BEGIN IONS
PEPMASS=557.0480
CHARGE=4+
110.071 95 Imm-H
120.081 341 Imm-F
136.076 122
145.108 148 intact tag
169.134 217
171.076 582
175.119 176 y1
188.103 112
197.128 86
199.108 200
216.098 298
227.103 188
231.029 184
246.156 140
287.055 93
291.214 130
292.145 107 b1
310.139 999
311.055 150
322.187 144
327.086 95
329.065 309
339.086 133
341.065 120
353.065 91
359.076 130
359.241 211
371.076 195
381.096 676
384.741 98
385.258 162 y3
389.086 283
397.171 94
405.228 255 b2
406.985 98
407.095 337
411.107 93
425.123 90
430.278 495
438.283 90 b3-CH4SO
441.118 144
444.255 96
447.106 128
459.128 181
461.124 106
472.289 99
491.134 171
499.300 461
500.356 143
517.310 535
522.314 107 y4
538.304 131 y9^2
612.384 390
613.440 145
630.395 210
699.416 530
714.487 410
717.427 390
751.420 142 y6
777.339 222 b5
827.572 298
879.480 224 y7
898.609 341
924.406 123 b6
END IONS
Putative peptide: (+144.10)-M(+15.99)IPC(+57.02)DFLIPVQTQHPIR
Chance of being right: 90%
Elemental formula: C97[13C]3H161N26[15N]O26S2 | Calculated monoisotopic mass: 2224.1619 Da | Error: +0.5 ppm | Bond coverage: 10 of 16 | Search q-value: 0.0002 | Neutral mass: 2224.163 Da

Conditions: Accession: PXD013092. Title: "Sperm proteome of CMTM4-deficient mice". The sample was obtained from Mus musculus. Recorded for this sample: material: sperm; itraq mix: Cmtm4 knockout and wild type. Cleavage enzyme: trypsin. Analysis was carried out on Q Exactive.